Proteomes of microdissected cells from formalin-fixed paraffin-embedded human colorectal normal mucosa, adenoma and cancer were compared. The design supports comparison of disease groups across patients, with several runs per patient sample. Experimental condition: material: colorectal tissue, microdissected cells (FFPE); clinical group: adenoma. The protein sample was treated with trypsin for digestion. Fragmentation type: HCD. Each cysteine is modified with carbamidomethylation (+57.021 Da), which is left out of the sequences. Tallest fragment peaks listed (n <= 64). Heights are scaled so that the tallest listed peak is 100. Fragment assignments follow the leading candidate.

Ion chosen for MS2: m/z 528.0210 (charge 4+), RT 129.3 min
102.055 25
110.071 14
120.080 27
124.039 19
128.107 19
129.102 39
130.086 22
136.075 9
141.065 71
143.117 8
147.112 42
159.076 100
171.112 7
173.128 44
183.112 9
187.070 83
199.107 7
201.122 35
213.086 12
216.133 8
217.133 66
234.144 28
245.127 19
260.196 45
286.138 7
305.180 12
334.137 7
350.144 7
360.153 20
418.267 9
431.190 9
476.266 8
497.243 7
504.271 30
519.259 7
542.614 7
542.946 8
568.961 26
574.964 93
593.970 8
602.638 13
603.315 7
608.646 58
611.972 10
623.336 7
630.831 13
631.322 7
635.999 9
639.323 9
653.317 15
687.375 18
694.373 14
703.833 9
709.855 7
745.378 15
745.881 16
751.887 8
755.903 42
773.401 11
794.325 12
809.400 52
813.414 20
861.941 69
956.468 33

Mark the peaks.
| m/z | ion |
|---|---|
| 147.112 | y1 +K |
| 234.144 | y2 +S |
| 305.180 | y3 +A |
| 418.267 | y4 +L |
| 773.401 | y7 +PEE |
| 630.831 | y11 2+ |
| 687.375 | y12 2+ +L |
| 755.903 | y13 2+ +H |
| 504.271 | y13 3+ |
| 813.414 | y14 2+ +D |
| 542.614 | y14 3+ |
| 861.941 | y15 2+ +P |
| 574.964 | y15 3+ |
| 608.646 | y16 3+ +T |
| 187.070 | b2 +GE |
| 286.138 | b3 +V |
| 129.102 | y1-H2O |
| 130.086 | y1-NH3 |
| 216.133 | y2-H2O |
| 201.122 | y4-NH3 2+ |
| 159.076 | a2 |
| 171.112 | int. TP-CO |
| 199.107 | int. TP |
| 213.086 | int. PD |
| 350.144 | int. PDH |
| 102.055 | immonium E |
| 110.071 | immonium H |
| 542.946 | y14 3+ iso1 |

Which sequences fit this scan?
GEVTPDHLIRMSPEELASK
Certainty: 0.99
Competing matches: none close

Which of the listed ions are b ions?
b2 and b3.

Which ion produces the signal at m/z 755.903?
What appears at m/z 755.903 is y13 2+, namely the last 13 residues (HLIRMSPEELASK), charge 2+.

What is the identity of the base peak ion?
m/z 159.076 is due to a2, that is, the first 2 residues (GE), charge 1+, minus CO.

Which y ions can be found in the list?
y1, y2, y3, y4, y7, y11, y12, y13, y14, y15 and y16.